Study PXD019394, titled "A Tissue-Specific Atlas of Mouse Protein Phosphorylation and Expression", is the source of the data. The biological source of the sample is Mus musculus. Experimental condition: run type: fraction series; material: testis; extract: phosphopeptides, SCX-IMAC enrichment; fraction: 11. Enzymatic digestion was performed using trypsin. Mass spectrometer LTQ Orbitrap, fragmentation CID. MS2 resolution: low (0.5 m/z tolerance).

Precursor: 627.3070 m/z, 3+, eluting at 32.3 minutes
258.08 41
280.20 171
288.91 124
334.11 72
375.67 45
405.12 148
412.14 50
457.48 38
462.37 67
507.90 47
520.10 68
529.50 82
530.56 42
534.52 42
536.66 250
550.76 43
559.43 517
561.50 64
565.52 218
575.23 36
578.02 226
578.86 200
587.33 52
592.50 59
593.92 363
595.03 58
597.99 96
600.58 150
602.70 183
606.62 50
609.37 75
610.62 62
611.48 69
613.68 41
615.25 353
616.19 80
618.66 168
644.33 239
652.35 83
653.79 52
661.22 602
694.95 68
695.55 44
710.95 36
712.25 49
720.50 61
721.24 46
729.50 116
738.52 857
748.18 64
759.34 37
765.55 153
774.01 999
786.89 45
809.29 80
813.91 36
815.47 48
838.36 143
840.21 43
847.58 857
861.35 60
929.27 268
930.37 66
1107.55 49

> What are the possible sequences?
DAFASTSEGPEKTPVSTR
Est. probability: 99%

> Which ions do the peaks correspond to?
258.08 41 y2-H2O
280.20 171 y5++
288.91 124 unassigned
334.11 72 b3
375.67 45 unassigned
405.12 148 b4
412.14 50 unassigned
457.48 38 unassigned
462.37 67 y4
507.90 47 y9++
520.10 68 unassigned
529.50 82 unassigned
530.56 42 unassigned
534.52 42 unassigned
536.66 250 y10++
550.76 43 unassigned
559.43 517 y5
561.50 64 unassigned
565.52 218 y16+++
575.23 36 b6-H2O
578.02 226 unassigned
578.86 200 unassigned
587.33 52 unassigned
592.50 59 unassigned
593.92 363 unassigned
595.03 58 unassigned
597.99 96 unassigned
600.58 150 y11++
602.70 183 unassigned
606.62 50 unassigned
609.37 75 unassigned
610.62 62 unassigned
611.48 69 unassigned
613.68 41 unassigned
615.25 353 unassigned
616.19 80 unassigned
618.66 168 unassigned
644.33 239 y12++
652.35 83 b13-H2O++ or a7
653.79 52 unassigned
661.22 602 b13++
694.95 68 y13++
695.55 44 unassigned
710.95 36 unassigned
712.25 49 unassigned
720.50 61 unassigned
721.24 46 unassigned
729.50 116 y14-H2O++
738.52 857 y14++
748.18 64 unassigned
759.34 37 b15++
765.55 153 unassigned
774.01 999 y15++
786.89 45 unassigned
809.29 80 b8
813.91 36 unassigned
815.47 48 unassigned
838.36 143 y16-H2O++ or a9
840.21 43 unassigned
847.58 857 y16++
861.35 60 unassigned
929.27 268 unassigned
930.37 66 unassigned
1107.55 49 unassigned